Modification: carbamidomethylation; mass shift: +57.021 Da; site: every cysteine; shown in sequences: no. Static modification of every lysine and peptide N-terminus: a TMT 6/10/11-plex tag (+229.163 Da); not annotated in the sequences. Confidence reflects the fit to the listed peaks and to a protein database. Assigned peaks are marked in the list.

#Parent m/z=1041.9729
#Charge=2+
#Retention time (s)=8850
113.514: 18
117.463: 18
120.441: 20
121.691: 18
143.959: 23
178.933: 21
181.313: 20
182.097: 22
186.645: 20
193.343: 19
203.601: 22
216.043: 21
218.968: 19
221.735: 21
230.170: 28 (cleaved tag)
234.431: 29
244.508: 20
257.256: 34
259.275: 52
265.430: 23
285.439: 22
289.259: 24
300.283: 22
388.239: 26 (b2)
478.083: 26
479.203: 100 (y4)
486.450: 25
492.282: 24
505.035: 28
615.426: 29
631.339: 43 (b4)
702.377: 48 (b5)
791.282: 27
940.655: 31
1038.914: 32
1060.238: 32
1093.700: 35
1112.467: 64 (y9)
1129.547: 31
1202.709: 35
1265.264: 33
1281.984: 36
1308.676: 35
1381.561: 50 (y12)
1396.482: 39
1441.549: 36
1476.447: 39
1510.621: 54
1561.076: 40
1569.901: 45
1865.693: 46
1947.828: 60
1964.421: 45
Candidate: GTWGAPGDELFEDGSCR
Reliability: fairly high, 90%
Close rivals: none in contention
Modified residues: only the fixed ones; Molecular formula: C86[13C]4H132N23[15N]O31S; Mass error: -0.1 ppm; Cleavages seen: 5 of 16; Species: Mytilus galloprovincialis; Measured neutral mass: 2081.931 Da

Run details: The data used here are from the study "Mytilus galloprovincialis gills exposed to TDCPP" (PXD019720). Sample from Mytilus galloprovincialis. Sample details: run type: fraction series; material: gills; mixed conditions: control, solvent control (acetone) and TDCPP 10 µg/L at 7 and 28 days; extract: high pH reversed-phase peptide fraction; fraction: fraction 3. Protease used: trypsin. Instrument | LTQ Orbitrap Elite.